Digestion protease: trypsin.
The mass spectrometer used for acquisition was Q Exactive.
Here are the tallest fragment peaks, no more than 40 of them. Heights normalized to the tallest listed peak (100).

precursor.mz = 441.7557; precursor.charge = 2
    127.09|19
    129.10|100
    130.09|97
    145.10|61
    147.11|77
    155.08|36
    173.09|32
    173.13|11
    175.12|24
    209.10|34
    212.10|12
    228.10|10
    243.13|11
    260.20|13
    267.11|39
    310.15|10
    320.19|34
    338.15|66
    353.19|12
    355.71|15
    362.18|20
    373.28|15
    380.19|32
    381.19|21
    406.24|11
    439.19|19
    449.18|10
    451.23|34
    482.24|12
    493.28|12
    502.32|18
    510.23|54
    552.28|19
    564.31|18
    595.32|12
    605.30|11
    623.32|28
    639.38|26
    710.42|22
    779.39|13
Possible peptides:
1) ATAHELIK [99%]
Mods: none
Theoretical neutral mass: 881.4971 Da
Precursor error: -0.2 ppm
Backbone bonds with an ion: 7 of 7
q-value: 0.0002
Neutral mass: 881.497 Da
Residues the ladder does not order: none
Peak labels: {"y1": 147.11, "y2": 260.20, "y3": 373.28, "y4": 502.32, "y5": 639.38, "y5++": 320.19, "y6": 710.42, "y6++": 355.71, "y7++": 406.24, "b2": 173.09, "b4": 381.19, "b5": 510.23, "b6": 623.32, "y1-H2O": 129.10, "y1-NH3": 130.09, "b2-H2O": 155.08, "b6-H2O": 605.30, "a2": 145.10, "a4": 353.19, "a5": 482.24, "a6": 595.32, "internal AH": 209.10, "internal EL": 243.13, "internal HE": 267.11, "internal TAH": 310.15, "internal AHE": 338.15, "internal HEL-H2O": 362.18, "internal HEL": 380.19, "internal TAHE": 439.19, "internal AHEL": 451.23, "internal HELI": 493.28}